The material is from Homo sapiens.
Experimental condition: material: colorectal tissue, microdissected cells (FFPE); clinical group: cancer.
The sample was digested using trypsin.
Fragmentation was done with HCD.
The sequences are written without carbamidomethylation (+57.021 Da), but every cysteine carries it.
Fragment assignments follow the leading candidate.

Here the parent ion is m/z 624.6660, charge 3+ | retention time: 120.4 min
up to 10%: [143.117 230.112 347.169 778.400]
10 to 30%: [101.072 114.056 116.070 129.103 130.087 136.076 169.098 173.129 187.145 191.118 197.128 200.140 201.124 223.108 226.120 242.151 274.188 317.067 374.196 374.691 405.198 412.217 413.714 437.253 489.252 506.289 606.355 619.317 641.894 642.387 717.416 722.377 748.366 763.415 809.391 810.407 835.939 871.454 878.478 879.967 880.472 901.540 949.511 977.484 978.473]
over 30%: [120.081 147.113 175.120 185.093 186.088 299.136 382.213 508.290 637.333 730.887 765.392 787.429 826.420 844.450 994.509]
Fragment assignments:
ion	m/z
immonium Q	101.072
b1+	114.056
immonium Y	136.076
int(PA)	169.098
int(LS-CO)	173.129
y1+	175.120
b2+	185.093
int(AN)	186.088
int(LS)	201.124
int(GPA)	226.120
int(LQ)	242.151
y2+	274.188
b3+	299.136
y6-H2O++	374.196
b8-NH3++	405.198
b4+	412.217
b8++	413.714
y3+	437.253
y4+	508.290
y5-H2O+	619.317
y5+	637.333
y13-NH3++	722.377
y13++	730.887
y6-NH3+	748.366
y6+	765.392
y14++	787.429
b8-NH3+	809.391
b8+	826.420
y15-NH3++	835.939
y15++	844.450
y16-NH3++	871.454
y7+	878.478
y16++	879.967
y16++ 13C	880.472
y8+	949.511
b10-NH3+	977.484
b10+	994.509
Best hit: [Acetyl]-AANLSRNGPALQEAYVR 0.99
Molecular formula: C80H130N26O26
Calculated mass: 1870.9650 Da
Error: +6.0 ppm
Matched intensity: 72%
Cleavages seen: 13 of 16
Protein match: Drebrin-like protein (DBNL, Q9UJU6)
Order not shown by the fragments: S5-G8